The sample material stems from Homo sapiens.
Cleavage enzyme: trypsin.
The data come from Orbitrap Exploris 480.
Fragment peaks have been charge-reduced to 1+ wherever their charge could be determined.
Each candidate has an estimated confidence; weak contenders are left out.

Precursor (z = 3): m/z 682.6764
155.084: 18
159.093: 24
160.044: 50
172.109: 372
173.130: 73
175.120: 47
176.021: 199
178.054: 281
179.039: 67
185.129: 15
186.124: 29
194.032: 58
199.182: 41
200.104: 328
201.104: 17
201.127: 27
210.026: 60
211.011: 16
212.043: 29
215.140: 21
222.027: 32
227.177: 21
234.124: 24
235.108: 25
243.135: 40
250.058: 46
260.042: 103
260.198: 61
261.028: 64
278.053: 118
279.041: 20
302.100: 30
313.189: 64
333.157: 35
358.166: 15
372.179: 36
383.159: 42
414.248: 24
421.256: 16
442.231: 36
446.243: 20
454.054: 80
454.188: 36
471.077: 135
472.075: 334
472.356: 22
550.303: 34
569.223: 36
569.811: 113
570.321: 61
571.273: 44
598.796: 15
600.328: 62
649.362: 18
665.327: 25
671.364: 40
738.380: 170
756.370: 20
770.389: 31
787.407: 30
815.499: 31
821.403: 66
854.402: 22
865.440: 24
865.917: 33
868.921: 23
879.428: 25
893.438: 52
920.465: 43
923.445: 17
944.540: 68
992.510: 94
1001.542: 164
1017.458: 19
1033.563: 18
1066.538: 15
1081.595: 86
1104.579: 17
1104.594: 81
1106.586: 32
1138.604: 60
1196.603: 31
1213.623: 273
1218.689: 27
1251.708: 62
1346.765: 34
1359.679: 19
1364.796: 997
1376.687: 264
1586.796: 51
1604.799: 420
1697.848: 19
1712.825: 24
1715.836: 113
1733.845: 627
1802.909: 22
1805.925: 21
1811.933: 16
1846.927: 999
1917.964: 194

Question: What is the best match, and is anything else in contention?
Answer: {"[Carbamidomethyl]-AALEEVYPDLTPEETRR": "85%", "something unlisted": "15%"}

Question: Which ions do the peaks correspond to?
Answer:
| m/z | ion |
|---|---|
| 172.109 | a2 |
| 175.120 | y1 |
| 185.129 | internal AL |
| 200.104 | b2 |
| 215.140 | internal LT |
| 243.135 | internal LE |
| 313.189 | b3 |
| 372.179 | internal LEE |
| 442.231 | b4 |
| 571.273 | b5 |
| 598.796 | y10-NH3^2+ |
| 738.380 | y12^2+ |
| 770.389 | y6-NH3 |
| 787.407 | y6 |
| 1001.542 | y8 |
| 1196.603 | y10-NH3 |
| 1213.623 | y10 |
| 1376.687 | y11 |
| 1586.796 | y13-H2O |
| 1604.799 | y13 |
| 1715.836 | y14-H2O |
| 1733.845 | y14 |
| 1846.927 | y15 |
| 1917.964 | y16 |